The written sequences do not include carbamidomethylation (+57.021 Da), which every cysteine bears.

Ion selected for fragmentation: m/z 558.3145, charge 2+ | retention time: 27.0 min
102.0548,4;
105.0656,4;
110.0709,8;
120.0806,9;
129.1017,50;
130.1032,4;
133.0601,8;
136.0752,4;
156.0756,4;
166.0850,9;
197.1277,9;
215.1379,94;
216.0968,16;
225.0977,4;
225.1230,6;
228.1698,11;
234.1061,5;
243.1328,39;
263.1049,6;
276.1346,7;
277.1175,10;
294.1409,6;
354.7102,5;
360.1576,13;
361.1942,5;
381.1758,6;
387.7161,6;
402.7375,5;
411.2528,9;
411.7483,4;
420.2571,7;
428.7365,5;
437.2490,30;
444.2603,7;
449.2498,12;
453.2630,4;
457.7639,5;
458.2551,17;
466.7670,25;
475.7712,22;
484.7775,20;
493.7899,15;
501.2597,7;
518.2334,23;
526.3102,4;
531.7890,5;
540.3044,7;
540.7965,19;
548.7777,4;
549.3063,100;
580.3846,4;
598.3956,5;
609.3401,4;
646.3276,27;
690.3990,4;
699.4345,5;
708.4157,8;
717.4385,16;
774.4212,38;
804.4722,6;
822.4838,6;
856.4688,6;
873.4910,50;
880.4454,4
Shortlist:
* EIVKKHSQF	99%
PTMs: none; Molecular formula: C51H82N14O14; Error: +0.9 ppm; Share of listed intensity explained: 71%; Observed mass: 1114.614 Da; Residues whose order the peaks leave open: none
Interpreted peaks: a1 102.0548, H immonium 110.0709, F immonium 120.0806, y1 166.0850, a2 215.1379, int(SQ) 216.0968, int(HS) 225.0977, b2-H2O 225.1230, int(VK) 228.1698, b2 243.1328, y2-H2O 276.1346, y2-NH3 277.1175, y2 294.1409, y3 381.1758, y6++ 387.7161, b7-H2O++ 402.7375, b7++ 411.7483, y7-NH3++ 428.7365, y7++ 437.2490, b4-NH3 453.2630, b8-H2O++ 466.7670, b8++ 475.7712, y8++ 493.7899, y4 518.2334, parent-H2O++ 549.3063, b5-H2O 580.3846, b5 598.3956, y5 646.3276, b6-H2O 717.4385, y6 774.4212, b7-H2O 804.4722, b7 822.4838, y7-NH3 856.4688, y7 873.4910

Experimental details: Organism: Homo sapiens. Spectra were acquired by HCD fragmentation.